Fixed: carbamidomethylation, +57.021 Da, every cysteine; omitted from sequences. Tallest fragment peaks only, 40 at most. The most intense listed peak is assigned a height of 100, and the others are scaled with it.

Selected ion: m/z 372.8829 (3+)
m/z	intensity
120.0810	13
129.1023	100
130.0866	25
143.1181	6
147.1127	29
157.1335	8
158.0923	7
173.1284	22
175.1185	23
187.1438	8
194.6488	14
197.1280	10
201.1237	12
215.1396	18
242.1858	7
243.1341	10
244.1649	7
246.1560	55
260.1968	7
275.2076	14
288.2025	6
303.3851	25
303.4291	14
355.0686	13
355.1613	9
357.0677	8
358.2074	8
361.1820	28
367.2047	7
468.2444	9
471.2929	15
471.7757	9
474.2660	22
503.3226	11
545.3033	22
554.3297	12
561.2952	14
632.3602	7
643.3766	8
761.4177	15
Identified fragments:
175.1185: y1
246.1560: y2
361.1820: y3
474.2660: y4
545.3033: y5
358.2074: b4
471.2929: b5
643.3766: b7
158.0923: y1-NH3
554.3297: b6-H2O
367.2047: precursor-NH3 3+
Assignment: KATGLTALDAR, probability 99%
Mods: none
Molecular formula: C47H85N15O16
Monoisotopic mass: 1115.6299 Da
Error: -2.7 ppm
Explained intensity: 31%
Bond coverage: 7 of 10
Observed mass: 1115.627 Da
Residues whose order the peaks leave open: K1-G4

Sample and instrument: The sample was digested using trypsin. The spectra were recorded with HCD fragmentation.